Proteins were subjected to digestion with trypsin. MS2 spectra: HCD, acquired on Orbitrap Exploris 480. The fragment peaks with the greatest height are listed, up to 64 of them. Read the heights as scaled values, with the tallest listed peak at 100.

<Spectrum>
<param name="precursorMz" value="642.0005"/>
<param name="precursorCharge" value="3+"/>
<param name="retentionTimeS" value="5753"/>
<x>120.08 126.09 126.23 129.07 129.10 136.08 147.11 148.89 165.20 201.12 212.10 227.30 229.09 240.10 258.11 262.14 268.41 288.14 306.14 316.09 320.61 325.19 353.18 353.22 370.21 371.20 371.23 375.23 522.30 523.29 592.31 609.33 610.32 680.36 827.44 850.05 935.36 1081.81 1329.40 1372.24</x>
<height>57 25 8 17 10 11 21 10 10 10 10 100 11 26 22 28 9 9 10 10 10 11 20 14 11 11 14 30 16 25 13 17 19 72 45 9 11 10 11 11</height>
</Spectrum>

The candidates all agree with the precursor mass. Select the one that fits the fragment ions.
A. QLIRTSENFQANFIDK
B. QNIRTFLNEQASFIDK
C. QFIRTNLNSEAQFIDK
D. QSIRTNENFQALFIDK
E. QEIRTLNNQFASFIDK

Answer: E
Series b and y, matched ions: 5 for A, 6 for B, 4 for C, 4 for D and 9 for E.

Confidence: 99%
Interpreted peaks: imm F (120.08), y1-18 (129.10), y1 (147.11), internal NN (229.09), b2-18 (240.10), b2 (258.11), y2 (262.14), internal FAS-18 (288.14), internal FAS (306.14), b3-18 (353.18), b3 (371.20), y3 (375.23), y4 (522.30), y5-17 (592.31), y5 (609.33), y6 (680.36), y7 (827.44)